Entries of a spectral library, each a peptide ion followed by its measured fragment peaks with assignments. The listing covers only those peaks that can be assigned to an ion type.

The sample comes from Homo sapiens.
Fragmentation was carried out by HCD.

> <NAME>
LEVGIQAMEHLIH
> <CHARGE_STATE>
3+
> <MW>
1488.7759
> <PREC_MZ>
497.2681
# peak_mz	Intensity	ion
101.071	0.15	immonium Q
102.055	0.16	immonium E
104.053	0.04	immonium M
110.072	0.32	immonium H
143.118	0.31	internal-GI-CO
156.077	0.71	y1
171.112	0.14	internal-GI
200.104	0.06	internal-QA
215.139	1.00	a2
242.149	0.09	internal-IQ
243.134	0.82	b2
251.151	0.08	y2-H2O
267.108	0.05	internal-EH
269.161	0.15	y2
270.181	0.05	internal-VGI
286.140	0.05	internal-EVG
299.172	0.12	internal-GIQ
364.235	0.06	y3-H2O
370.208	0.04	internal-GIQA
380.190	0.08	internal-EHL
382.248	0.07	y3
398.149	0.05	internal-MEH
480.740	0.18	y8-H2O^2
481.235	0.32	y8-NH3^2
489.746	0.08	y8^2
493.277	0.04	internal-EHLI
511.232	0.04	internal-MEHL
519.303	0.11	y4
546.285	0.04	y9^2
574.798	0.16	y10^2
648.345	0.07	y5
779.387	0.18	y6
850.424	0.27	y7
961.454	0.11	y8-NH3
978.477	0.09	y8
$$$$
Confidence: high

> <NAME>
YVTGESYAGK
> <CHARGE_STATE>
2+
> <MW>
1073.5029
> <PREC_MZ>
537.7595
# peak_mz	Intensity	ion
129.103	0.03	y1-H2O
130.086	0.01	y1-NH3
136.076	0.95	immonium Y
147.113	0.01	y1
159.076	0.01	internal-TG
186.123	0.02	y2-H2O
187.071	0.01	internal-GE
204.134	0.07	y2
235.144	1.00	a2
263.139	0.13	b2
275.171	0.12	y3
288.119	0.01	internal-TGE
438.235	0.06	y4
447.220	0.01	y9-H2O^2
525.267	0.11	y5
528.756	0.02	precursor-H2O^2
636.301	0.01	y6-H2O
654.311	0.02	y6
711.333	0.12	y7
794.375	0.02	y8-H2O
812.379	0.63	y8
911.448	0.02	y9
$$$$
Confidence: high

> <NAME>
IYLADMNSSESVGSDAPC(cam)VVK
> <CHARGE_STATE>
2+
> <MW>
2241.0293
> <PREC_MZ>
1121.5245
# peak_mz	Intensity	ion
246.181	0.09	y2
249.159	0.60	a2
258.088	0.07	internal-PC(cam)
277.154	1.00	b2
300.154	0.21	internal-LAD
348.192	0.09	internal-YLA
357.157	0.09	internal-PC(cam)V
390.237	0.32	b3
456.228	0.07	internal-PC(cam)VV
463.217	0.22	internal-YLAD
558.283	0.06	b5-H2O
576.302	0.20	b5
602.332	0.93	y5
673.367	0.62	y6
788.395	0.23	y7
821.377	0.05	b7
875.424	0.23	y8
932.446	0.99	y9
1031.502	0.19	y10
1118.554	0.48	y11
1247.595	0.22	y12
1310.583	0.07	b12
1334.610	0.36	y13
1421.665	0.42	y14
1518.677	0.19	y15-NH3
1535.703	0.41	y15
1666.740	0.21	y16
1764.747	0.07	y17-NH3
1781.738	0.16	y17
1852.795	0.19	y18
$$$$
Confidence: high